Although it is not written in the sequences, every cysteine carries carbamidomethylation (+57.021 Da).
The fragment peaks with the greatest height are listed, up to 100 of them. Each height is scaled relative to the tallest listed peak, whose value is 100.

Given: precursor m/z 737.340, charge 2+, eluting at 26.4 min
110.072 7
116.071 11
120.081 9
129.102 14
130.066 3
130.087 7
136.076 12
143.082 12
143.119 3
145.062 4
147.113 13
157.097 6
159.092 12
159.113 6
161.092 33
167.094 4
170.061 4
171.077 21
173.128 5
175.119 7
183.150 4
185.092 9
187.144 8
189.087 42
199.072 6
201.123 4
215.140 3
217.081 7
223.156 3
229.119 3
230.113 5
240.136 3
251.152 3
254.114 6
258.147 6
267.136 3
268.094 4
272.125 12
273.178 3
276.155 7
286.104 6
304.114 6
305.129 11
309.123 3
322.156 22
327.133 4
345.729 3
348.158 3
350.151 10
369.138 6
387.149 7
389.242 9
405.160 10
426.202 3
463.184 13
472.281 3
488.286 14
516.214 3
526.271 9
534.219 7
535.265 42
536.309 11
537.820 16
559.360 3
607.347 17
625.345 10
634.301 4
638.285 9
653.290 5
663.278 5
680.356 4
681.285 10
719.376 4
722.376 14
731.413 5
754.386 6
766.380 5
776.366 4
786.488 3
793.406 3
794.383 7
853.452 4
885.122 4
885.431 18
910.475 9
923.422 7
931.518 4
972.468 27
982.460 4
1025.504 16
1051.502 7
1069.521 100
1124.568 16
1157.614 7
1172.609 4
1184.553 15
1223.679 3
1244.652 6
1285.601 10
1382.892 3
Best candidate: TSTDPSYDAFLEK
Certainty: very high, 99%
Molecular formula: C65H96N14O25
Calculated monoisotopic mass: 1472.6671 Da
Matched intensity: 58%
Bonds covered: 11 of 12
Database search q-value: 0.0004
Protein: Cofilin (COF1, Q03048)
Specificity: one end was not made by the enzyme
Order taken from the database: T1-S2
Identified fragments: 147.113 (y(1)); 276.155 (y(2)); 389.242 (y(3)); 536.309 (y(4)); 607.347 (y(5)); 722.376 (y(6)); 885.431 (y(7)); 972.468 (y(8)); 1069.521 (y(9)); 535.265 (y(9)²⁺); 1184.553 (y(10)); 1285.601 (y(11)); 189.087 (b(2)); 405.160 (b(4)); 129.102 (y(1)-H2O); 130.087 (y(1)-NH3); 258.147 (y(2)-H2O); 1051.502 (y(9)-H2O); 634.301 (y(11)-H2O²⁺); 171.077 (b(2)-H2O); 272.125 (b(3)-H2O); 387.149 (b(4)-H2O); 161.092 (a(2)); 157.097 (internal PS-CO); 185.092 (internal PS); 199.072 (internal TD-H2O); 217.081 (internal TD); 286.104 (internal STD-H2O); 304.114 (internal STD); 348.158 (internal PSY); 463.184 (internal DPSY); 534.219 (internal PSYDA); 681.285 (internal PSYDAF); 120.081 (imm F); 136.076 (imm Y)

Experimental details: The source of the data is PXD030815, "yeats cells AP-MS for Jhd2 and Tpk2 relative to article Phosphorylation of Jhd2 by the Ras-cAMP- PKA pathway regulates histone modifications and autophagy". Organism: Saccharomyces cerevisiae. Sample conditions: material: affinity-purified protein complexes from cell lysate; medium: YPD rich medium; time: grown to OD600 1.0; extract: anti-FLAG or IgG bead affinity purification, on-bead trypsin digest. Protein digestion was performed with trypsin. Acquisition: HCD on Q Exactive HF.